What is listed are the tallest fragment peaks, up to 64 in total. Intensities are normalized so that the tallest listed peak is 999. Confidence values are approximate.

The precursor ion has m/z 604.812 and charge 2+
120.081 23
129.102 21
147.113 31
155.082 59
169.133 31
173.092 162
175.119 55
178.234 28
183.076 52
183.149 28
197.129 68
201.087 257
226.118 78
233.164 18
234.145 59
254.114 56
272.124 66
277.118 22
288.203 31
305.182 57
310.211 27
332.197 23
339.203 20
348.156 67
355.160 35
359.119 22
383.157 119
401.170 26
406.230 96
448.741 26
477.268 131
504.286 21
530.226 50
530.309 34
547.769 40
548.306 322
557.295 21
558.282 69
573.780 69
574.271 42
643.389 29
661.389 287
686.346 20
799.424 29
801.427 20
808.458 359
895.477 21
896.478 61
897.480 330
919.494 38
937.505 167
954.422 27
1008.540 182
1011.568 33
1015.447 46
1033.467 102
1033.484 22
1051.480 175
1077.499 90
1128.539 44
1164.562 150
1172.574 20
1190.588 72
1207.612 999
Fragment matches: 120.081 = Imm-F, 129.102 = y1-H2O, 147.113 = y1, 173.092 = a2, 183.076 = b2-H2O, 201.087 = b2, 234.145 = y2, 254.114 = b3-H2O, 272.124 = b3, 277.118 = internal EF, 305.182 = y3, 332.197 = internal FLA, 348.156 = internal AEF, 383.157 = b4-H2O, 401.170 = b4, 406.230 = y4, 477.268 = y5, 530.226 = b5-H2O, 548.306 = y6, 661.389 = y7, 808.458 = y8, 919.494 = y9-H2O, 937.505 = y9, 1008.540 = y10
First choice: EAAEFLAATASK
How sure: 99%
Modified residues: none
Intensity explained: 46%
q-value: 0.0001
Measured neutral mass: 1207.609 Da
Order taken from the database: E1-A2

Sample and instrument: The study covers Spodoptera frugiperda and Trichoplusia ni. The sample: strain: High Five; material: cells; extract: tryptic peptides, high pH reversed-phase prefractionated; method: MaxQuant Andromeda peak list, HCD FTMS. The protease used was trypsin. The peak lists were processed by MaxQuant, which moves fragments of known charge to their 1+ m/z.